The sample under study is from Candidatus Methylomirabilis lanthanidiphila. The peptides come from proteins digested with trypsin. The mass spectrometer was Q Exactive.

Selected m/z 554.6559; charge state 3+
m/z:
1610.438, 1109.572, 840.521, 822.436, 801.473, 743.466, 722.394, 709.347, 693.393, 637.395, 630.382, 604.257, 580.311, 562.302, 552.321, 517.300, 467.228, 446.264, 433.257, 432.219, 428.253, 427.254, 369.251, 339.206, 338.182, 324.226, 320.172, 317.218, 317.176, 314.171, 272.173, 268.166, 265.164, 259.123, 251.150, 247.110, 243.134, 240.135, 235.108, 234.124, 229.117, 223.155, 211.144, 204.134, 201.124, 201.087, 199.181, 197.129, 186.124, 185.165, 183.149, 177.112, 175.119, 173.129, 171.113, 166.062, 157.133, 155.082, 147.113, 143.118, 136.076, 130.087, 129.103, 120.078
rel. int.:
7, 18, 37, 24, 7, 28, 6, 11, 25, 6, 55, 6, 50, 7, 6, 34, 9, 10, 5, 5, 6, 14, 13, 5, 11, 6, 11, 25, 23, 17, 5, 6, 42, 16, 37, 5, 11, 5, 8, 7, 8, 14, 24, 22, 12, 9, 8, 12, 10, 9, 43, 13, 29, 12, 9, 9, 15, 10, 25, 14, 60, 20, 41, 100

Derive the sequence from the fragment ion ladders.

A precursor at m/z 554.6559 with charge 3+ means a neutral mass of 1660.946 Da.

The y ions, taken from the C-terminus, build up from water plus a proton (19.018):
y1 147.113: +128.095 = K
y2 204.134: +57.021 = G
y3 317.218: +113.084 = L/I
y4 446.264: +129.046 = E
y5 517.300: +71.036 = A
y6 630.382: +113.082 = L/I
y7 743.466: +113.084 = L/I
y8 840.521: +97.055 = P
MH+ exceeds the last y ion by 821.43, corresponding to a gap that this step does not resolve

Starting from a proton (1.007), the b series reads from the N-terminus:
b2 251.150: +250.143 = maybe H + L/I; order not shown
b3 338.182: +87.032 = S
b5 580.311: +242.129 = maybe E + L/I, or K + N; order not shown
b6 693.393: +113.082 = L/I
b7 822.436: +129.043 = E

The steps fix [gap 250.143]S[gap 242.129]LEPLLAELGK, where a mass stands for residues that they leave open. L stands for leucine or isoleucine, which have the same mass.

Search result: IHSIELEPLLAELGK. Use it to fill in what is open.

250.143: IH, 250.143 by calculation
242.129: IE, 242.127 by calculation
The whole peptide comes to 1660.940 Da, against 1660.946 measured.

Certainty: 99%
Identified fragments: 147.11 = y1, 204.13 = y2, 317.22 = y3, 446.26 = y4, 517.30 = y5, 630.38 = y6, 743.47 = y7, 840.52 = y8, 251.15 = b2, 338.18 = b3, 580.31 = b5, 693.39 = b6, 822.44 = b7, 129.10 = y1-H2O, 130.09 = y1-NH3, 186.12 = y2-H2O, 428.25 = y4-H2O, 320.17 = b3-H2O, 433.26 = b4-H2O, 562.30 = b5-H2O, 223.16 = a2, 314.17 = internal-LAE, 324.23 = internal-PLL, 427.25 = internal-LLAE, 467.23 = internal-HSIE, 637.40 = internal-PLLAEL